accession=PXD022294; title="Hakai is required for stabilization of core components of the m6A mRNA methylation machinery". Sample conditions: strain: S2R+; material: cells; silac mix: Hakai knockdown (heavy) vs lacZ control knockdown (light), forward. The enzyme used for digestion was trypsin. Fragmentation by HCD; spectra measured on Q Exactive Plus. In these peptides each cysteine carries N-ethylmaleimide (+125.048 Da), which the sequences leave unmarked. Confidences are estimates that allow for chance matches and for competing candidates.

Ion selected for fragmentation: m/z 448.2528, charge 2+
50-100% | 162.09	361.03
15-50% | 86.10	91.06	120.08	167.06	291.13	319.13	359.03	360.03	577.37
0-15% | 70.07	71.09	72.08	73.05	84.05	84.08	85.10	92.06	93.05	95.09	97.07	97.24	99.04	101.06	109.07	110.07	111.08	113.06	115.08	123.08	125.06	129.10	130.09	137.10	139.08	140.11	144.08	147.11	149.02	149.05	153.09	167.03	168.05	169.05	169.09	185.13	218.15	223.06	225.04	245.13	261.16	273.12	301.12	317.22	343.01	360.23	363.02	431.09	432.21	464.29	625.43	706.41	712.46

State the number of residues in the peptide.
The peptide is 7 residues long.

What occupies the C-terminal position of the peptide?
K (lysine).

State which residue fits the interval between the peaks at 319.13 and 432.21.
A difference of 113.08 is observed; it matches leucine or isoleucine (L/I), residue mass 113.08.

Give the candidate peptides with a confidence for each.
[Acetyl]-FELFVAK, probability 85%

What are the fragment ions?
imm. V 72.08
imm. E-H2O 84.05
imm. K-NH3 84.08
imm. L/I 86.10
imm. F 120.08
y1-H2O+ 129.10
y1-NH3+ 130.09
y1+ 147.11
a1+ 162.09
y2+ 218.15
a2+ 291.13
b2-H2O+ 301.12
y3+ 317.22
b2+ 319.13
LFV internal 360.23
b3+ 432.21
y4+ 464.29
y5+ 577.37
y6+ 706.41

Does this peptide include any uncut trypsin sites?
Missed cleavages: none.